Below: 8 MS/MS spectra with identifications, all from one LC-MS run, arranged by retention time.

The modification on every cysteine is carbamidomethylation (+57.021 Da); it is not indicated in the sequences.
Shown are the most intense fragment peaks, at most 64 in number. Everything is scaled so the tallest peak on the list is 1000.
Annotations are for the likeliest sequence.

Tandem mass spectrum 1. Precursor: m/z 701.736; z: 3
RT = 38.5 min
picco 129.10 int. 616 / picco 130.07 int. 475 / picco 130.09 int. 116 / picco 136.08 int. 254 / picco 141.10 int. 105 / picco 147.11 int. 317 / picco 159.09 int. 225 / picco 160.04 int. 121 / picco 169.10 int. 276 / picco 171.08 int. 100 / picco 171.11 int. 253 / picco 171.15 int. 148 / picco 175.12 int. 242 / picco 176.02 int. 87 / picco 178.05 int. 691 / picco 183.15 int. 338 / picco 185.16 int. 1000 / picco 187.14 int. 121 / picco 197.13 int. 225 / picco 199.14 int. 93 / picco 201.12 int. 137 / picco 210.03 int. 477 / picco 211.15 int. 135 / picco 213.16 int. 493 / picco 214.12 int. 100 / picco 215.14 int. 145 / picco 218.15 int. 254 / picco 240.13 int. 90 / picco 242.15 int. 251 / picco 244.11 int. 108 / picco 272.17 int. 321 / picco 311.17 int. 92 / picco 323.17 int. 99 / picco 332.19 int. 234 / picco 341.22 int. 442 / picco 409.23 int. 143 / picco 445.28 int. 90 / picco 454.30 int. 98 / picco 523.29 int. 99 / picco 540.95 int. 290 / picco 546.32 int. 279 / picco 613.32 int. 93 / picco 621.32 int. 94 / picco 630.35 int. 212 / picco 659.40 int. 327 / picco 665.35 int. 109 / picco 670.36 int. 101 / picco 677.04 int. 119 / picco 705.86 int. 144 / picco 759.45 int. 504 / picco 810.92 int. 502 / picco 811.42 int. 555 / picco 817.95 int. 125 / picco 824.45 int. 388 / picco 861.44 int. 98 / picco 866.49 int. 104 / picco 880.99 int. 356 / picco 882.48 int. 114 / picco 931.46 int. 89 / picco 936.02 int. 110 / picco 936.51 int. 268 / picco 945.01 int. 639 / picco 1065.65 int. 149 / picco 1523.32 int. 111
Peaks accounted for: {"y1": 147.11, "y2": 218.15, "y3": 332.19, "y4": 445.28, "y5": 546.32, "y6": 659.40, "y16^2": 824.45, "y17^2": 880.99, "y18^2": 945.01, "y18^3": 630.35, "b2": 213.16, "b3": 341.22, "b4": 454.30, "b13^2": 665.35, "y1-H2O": 129.10, "y1-NH3": 130.09, "y2-NH3": 201.12, "y18-H2O^2": 936.02, "y18-NH3^2": 936.51, "b12-NH3^2": 613.32, "a2": 185.16}
Best match: VIQLSSSGIDKNSLLTINAK at M+2 (confidence 99%)
Elemental formula: C91H161N25O31 | Calculated mass: 2100.1790 Da | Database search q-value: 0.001 | Protein: Myb-like protein A (mybA, P34127) | Precursor neutral mass: 2102.186 Da (M+2 peak)

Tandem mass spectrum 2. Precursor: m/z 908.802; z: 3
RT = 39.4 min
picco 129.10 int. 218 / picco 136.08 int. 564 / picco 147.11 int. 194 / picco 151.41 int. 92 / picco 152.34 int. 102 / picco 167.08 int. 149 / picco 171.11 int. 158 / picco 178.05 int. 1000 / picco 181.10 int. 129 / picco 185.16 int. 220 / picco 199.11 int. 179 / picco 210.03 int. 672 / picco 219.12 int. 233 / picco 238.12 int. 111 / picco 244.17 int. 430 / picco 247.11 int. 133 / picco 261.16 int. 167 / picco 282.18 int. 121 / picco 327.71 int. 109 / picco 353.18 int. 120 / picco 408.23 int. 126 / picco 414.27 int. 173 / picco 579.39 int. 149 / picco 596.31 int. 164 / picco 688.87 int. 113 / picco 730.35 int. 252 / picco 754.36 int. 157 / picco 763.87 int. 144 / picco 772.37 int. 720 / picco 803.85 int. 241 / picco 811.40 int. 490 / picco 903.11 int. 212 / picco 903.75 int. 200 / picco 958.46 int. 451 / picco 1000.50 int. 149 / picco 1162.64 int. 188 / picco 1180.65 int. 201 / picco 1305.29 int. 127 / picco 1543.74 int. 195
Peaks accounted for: {"y1": 147.11, "y2": 261.16, "y3": 408.23, "y5": 596.31, "y7": 754.36, "y8": 811.40, "y9": 958.46, "y15": 1543.74, "y15^2": 772.37, "b13": 1180.65, "y1-H2O": 129.10, "y15-NH3^2": 763.87, "b3-H2O": 282.18, "b13-H2O": 1162.64, "a2": 185.16}
Best match: LVSAPVSATPSAVPTATSQFGGTTSFNK at M+1 (confidence 90%)
Elemental formula: C120H191N31O41 | Calculated mass: 2722.3814 Da | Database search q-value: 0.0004 | Protein: Uncharacterized protein (DDB_G0272200, Q75JS7) | Precursor neutral mass: 2723.384 Da (M+1 peak)

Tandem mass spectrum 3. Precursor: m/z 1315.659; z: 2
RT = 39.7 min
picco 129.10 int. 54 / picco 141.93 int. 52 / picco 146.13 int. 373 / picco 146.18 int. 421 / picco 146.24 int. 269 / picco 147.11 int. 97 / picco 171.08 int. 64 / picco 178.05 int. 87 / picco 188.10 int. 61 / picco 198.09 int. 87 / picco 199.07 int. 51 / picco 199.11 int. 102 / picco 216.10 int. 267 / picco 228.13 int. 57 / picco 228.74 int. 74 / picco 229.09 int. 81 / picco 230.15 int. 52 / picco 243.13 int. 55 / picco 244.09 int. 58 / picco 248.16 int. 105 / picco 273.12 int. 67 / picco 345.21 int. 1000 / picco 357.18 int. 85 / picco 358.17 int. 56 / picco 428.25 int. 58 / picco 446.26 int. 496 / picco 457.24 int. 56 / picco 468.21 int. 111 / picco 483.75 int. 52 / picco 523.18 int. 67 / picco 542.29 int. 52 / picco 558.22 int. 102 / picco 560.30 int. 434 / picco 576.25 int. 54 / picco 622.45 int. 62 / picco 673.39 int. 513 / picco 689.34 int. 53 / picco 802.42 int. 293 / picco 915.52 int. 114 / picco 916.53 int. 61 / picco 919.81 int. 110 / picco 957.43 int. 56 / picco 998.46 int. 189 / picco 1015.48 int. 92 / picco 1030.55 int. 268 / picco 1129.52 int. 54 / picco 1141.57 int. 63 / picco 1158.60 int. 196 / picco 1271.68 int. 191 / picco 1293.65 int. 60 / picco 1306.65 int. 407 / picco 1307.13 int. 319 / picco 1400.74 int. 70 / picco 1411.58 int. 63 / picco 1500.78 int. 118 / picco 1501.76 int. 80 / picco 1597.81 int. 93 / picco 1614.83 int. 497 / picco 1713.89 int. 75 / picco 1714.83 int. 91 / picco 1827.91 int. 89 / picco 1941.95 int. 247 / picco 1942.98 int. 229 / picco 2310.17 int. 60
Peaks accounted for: {"y1": 147.11, "y2": 248.16, "y3": 345.21, "y4": 446.26, "y5": 560.30, "y6": 673.39, "y7": 802.42, "y8": 915.52, "y9": 1030.55, "y10": 1158.60, "y11": 1271.68, "y13": 1500.78, "y14": 1614.83, "y15": 1713.89, "b10": 1015.48, "b11": 1129.52, "y1-H2O": 129.10, "y2-H2O": 230.15, "y4-H2O": 428.25, "y5-H2O": 542.29, "y10-NH3": 1141.57, "y14-NH3": 1597.81, "y21-NH3": 2310.17, "b2-H2O": 171.08, "b6-NH3": 558.22, "b10-NH3": 998.46, "p-NH3^2": 1306.65, "TN-CO internal": 188.10, "TN-H2O internal": 198.09, "TP internal": 199.11, "TN internal": 216.10, "IN internal": 228.13, "NN internal": 229.09, "LE internal": 243.13, "QD internal": 244.09, "TNG internal": 273.12, "LQD internal": 357.18, "NTQL internal": 457.24}
Best match: STNTNGINNVNTQLQDLEINTPTK at M+1 (confidence 99%)
Elemental formula: C108H181N33O43 | Calculated mass: 2628.2991 Da | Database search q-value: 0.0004 | Protein: Pleckstrin domain-containing protein (gxcX, Q86HN1) | Precursor neutral mass: 2629.303 Da (M+1 peak)

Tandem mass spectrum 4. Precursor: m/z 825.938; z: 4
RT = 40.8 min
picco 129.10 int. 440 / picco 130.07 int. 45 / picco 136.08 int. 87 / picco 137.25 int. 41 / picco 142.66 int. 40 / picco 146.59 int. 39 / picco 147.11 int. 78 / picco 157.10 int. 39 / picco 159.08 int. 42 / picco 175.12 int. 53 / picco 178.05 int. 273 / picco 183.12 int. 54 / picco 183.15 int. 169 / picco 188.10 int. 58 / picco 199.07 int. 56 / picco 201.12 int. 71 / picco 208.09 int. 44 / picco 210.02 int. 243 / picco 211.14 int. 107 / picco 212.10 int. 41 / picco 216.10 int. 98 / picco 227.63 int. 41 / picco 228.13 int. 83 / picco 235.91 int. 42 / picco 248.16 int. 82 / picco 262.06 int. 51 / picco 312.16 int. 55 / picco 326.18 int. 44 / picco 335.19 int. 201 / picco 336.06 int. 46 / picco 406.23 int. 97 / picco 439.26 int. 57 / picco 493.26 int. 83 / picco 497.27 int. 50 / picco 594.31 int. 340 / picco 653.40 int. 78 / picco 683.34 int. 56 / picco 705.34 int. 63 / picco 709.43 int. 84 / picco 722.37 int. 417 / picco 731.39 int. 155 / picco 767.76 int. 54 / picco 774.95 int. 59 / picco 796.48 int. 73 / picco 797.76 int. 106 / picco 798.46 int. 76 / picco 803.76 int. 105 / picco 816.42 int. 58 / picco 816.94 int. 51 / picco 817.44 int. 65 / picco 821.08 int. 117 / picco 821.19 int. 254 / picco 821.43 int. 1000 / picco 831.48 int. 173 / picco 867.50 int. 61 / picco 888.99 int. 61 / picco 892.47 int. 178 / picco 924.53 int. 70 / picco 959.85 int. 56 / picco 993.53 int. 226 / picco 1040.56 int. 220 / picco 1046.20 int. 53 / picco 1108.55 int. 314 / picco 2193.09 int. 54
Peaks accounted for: {"y1": 147.11, "y2": 248.16, "y3": 335.19, "y4": 406.23, "y5": 493.26, "y6": 594.31, "y7": 722.37, "y8": 821.43, "y9": 892.47, "y10": 993.53, "y10^2": 497.27, "y11": 1108.55, "b2": 216.10, "b6": 653.40, "b8": 867.50, "b14^2": 774.95, "b15^2": 831.48, "b16^2": 888.99, "b20^3": 731.39, "y1-H2O": 129.10, "y7-NH3": 705.34, "b2-NH3": 199.07, "b3-H2O": 326.18, "a2": 188.10, "p-H2O^4": 821.19, "SA internal": 159.08, "PI-CO internal": 183.15, "PI internal": 211.14, "NL internal": 228.13, "PLLD internal": 439.26}
Best match: NTKPIVVDIDDKPLLDTSNLDTAVQTSASTK at M+1 (confidence 98%)
Elemental formula: C141H239N37O53 | Calculated mass: 3298.7144 Da | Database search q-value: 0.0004 | Protein: Uncharacterized transmembrane protein DDB_G0282483 (DDB_G0282483, Q54SG3) | Precursor neutral mass: 3299.723 Da (M+1 peak)

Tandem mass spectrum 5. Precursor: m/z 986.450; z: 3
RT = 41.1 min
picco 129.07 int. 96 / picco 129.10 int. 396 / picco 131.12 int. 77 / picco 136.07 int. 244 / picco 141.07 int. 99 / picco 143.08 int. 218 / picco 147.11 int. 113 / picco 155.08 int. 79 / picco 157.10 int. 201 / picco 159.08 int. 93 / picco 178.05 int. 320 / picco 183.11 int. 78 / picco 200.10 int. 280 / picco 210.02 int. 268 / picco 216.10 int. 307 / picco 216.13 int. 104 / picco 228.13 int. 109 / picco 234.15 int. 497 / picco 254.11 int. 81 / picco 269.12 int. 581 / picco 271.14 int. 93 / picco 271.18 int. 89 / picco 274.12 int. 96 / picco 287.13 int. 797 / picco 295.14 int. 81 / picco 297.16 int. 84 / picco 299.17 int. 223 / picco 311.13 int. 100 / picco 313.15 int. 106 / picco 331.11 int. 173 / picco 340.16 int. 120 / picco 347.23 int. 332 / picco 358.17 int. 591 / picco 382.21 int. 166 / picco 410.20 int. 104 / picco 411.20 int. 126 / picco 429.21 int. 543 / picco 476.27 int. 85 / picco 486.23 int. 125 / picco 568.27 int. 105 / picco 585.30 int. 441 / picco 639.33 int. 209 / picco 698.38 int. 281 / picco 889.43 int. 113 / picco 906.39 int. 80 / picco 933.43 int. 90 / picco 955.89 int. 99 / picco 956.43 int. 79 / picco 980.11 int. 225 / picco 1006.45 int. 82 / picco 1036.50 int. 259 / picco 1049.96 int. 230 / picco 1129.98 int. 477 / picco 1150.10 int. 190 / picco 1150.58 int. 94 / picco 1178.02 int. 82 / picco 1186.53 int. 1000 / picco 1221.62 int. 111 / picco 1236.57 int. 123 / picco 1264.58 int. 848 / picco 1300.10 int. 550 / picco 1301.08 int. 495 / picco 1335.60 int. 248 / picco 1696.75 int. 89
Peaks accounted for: {"y1": 147.11, "y2": 234.15, "y3": 347.23, "y4": 476.27, "y5": 639.33, "y7": 889.43, "y8": 1036.50, "y10": 1221.62, "y14": 1696.75, "y15^2": 906.39, "y17^2": 1006.45, "y18^2": 1049.96, "y19^2": 1129.98, "y20^2": 1186.53, "y22^2": 1264.58, "y23^2": 1300.10, "y24^2": 1335.60, "y25^3": 933.43, "b2": 159.08, "b3": 287.13, "b4": 358.17, "b5": 429.21, "b6": 486.23, "b7": 585.30, "b8": 698.38, "y1-H2O": 129.10, "y2-H2O": 216.13, "y20-NH3^2": 1178.02, "b2-H2O": 141.07, "b3-H2O": 269.12, "b4-H2O": 340.16, "b5-H2O": 411.20, "b7-NH3": 568.27, "p-H2O^3": 980.11, "AG internal": 129.07, "AA internal": 143.08, "GV internal": 157.10, "QA internal": 200.10, "SQ internal": 216.10, "AGV internal": 228.13, "QAA internal": 271.14, "LC internal": 274.12, "AAGV internal": 299.17, "imm Y": 136.07}
Best match: ASQAAGVLCSTVDMDNDGKFSYYEISK at M+1 (confidence 99%)
Elemental formula: C126H194N32O46S2 | Calculated mass: 2955.3266 Da | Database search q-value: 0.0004 | Protein: Calcium-binding protein G (cbpG, Q54QT8) | Precursor neutral mass: 2956.328 Da (M+1 peak)

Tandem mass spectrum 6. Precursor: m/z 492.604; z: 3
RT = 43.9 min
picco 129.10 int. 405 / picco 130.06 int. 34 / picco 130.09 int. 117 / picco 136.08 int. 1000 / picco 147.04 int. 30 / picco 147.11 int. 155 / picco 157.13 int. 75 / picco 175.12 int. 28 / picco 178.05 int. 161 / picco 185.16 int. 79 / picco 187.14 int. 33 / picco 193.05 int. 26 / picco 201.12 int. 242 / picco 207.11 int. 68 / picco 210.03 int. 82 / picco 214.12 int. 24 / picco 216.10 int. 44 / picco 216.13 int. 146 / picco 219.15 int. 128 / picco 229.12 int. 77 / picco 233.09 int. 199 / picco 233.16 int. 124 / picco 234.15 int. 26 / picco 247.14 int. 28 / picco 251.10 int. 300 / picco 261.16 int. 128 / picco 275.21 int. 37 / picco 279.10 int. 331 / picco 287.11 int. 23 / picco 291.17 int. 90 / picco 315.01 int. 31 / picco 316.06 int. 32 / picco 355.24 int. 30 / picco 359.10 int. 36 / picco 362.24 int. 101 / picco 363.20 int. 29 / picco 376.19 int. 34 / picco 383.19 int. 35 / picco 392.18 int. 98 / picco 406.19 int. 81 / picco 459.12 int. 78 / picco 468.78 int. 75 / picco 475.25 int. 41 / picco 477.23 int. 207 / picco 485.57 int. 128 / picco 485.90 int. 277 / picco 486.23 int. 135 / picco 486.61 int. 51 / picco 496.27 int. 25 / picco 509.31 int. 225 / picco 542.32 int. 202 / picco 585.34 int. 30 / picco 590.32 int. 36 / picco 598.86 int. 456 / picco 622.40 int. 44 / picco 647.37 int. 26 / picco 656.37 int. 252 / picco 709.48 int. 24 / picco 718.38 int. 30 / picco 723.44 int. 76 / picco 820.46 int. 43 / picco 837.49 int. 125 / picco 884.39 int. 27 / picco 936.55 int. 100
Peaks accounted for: {"y1": 147.11, "y2": 275.21, "y3": 362.24, "y4": 509.31, "y5": 622.40, "y6": 723.44, "y7": 837.49, "y8": 936.55, "y8^2": 468.78, "y9^2": 542.32, "y10^2": 598.86, "y11^2": 656.37, "b2": 279.10, "b3": 392.18, "y1-H2O": 129.10, "y1-NH3": 130.09, "y7-NH3": 820.46, "y11-H2O^2": 647.37, "a2": 251.10, "DL-CO internal": 201.12, "VN internal": 214.12, "NT internal": 216.10, "SK internal": 216.13, "FV-CO internal": 219.15, "DL internal": 229.12, "LF-CO internal": 233.16, "FV internal": 247.14, "LF internal": 261.16, "FSK internal": 363.20, "DLF internal": 376.19, "imm Y": 136.08}
Best match: YDLFVNTLFSKK at M+1 (confidence 99%)
Elemental formula: C71H107N15O19 | Calculated mass: 1473.7868 Da | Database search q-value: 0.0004 | Protein: Myosin regulatory light chain (mlcR, P13833) | Precursor neutral mass: 1474.790 Da (M+1 peak)

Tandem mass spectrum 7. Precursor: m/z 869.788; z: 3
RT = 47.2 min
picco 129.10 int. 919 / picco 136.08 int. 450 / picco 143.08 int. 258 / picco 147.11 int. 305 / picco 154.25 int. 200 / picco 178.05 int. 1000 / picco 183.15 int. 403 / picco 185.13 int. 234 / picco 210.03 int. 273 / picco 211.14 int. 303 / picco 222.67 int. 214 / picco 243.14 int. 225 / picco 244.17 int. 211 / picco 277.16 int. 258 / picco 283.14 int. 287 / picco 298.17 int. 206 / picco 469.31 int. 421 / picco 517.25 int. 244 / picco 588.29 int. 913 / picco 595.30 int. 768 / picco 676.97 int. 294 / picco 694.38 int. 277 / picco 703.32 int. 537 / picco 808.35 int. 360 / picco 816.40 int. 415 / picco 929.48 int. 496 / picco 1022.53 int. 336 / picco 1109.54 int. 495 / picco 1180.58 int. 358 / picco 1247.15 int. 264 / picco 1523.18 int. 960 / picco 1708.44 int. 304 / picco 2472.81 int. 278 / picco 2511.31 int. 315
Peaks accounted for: {"y1": 147.11, "y5": 595.30, "y6": 694.38, "y9": 1022.53, "y10": 1109.54, "y11": 1180.58, "y25^2": 1247.15, "b5": 469.31, "y1-H2O": 129.10, "y2-NH3": 277.16, "PAN internal": 283.14}
Best match: LKGGIPANFLDVGGSASEQAVTEAFK at M+1 (confidence 90%)
Elemental formula: C116H184N30O38 | Calculated mass: 2605.3388 Da | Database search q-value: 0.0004 | Protein: Succinate--CoA ligase [GDP-forming] subunit beta, mitochondrial (scsB, Q869S7) | Precursor neutral mass: 2606.342 Da (M+1 peak)

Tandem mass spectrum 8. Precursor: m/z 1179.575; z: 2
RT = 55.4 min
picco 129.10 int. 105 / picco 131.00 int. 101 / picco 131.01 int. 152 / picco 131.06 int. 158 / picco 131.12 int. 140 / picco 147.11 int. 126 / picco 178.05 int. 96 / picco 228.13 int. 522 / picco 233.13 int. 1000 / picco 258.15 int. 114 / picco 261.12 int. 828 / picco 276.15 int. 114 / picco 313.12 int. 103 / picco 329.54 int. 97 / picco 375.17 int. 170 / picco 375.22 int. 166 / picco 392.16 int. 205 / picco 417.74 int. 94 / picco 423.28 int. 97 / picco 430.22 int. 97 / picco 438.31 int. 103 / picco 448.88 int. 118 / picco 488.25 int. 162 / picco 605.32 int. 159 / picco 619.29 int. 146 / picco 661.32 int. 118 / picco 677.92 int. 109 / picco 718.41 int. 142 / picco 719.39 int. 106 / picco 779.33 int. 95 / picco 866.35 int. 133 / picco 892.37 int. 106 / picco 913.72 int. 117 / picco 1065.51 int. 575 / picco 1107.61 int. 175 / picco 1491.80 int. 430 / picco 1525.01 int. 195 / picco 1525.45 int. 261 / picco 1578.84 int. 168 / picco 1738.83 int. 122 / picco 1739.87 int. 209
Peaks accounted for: {"y1": 147.11, "y2": 276.15, "y3": 375.22, "y5": 605.32, "y6": 718.41, "y9": 1107.61, "y13": 1491.80, "y14": 1578.84, "y15": 1738.83, "y18^2": 1065.51, "b2": 228.13, "b4": 488.25, "b5": 619.29, "b6": 779.33, "b7": 866.35, "y1-H2O": 129.10, "y2-H2O": 258.15, "PY-CO internal": 233.13, "PY internal": 261.12, "NPY internal": 375.17, "PYM internal": 392.16, "PSTVEF internal": 661.32}
Best match: INPYMCSPSTVEFILTEVEK at M+1 (confidence 99%)
Elemental formula: C105H165N23O34S2 | Calculated mass: 2356.1331 Da | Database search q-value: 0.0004 | Protein: Large ribosomal subunit protein uL22 (rpl17, Q54NG2) | Precursor neutral mass: 2357.135 Da (M+1 peak)

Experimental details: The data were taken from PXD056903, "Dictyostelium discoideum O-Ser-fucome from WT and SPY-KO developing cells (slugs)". Sampled organism(s): Dictyostelium discoideum. O-fucosylated proteins of Dictyostelium discoideum slugs were captured by immunoprecipitation with anti-O-Ser-fucose antibodies. Wild-type AX3 was compared with a spy knockout lacking the O-fucosyltransferase, using three biological replicates with three technical replicates each. Anti-FOS antibody bead immunoprecipitation from CHAPS lysate, elution with methylfucoside in urea, reduction, alkylation, LysC/trypsin digestion, C18 cleanup; nanoLC 75 min gradient, Q Exactive Plus, stepped HCD, top 20. Digested with trypsin. Which instrument and fragmentation? Q Exactive Plus and HCD.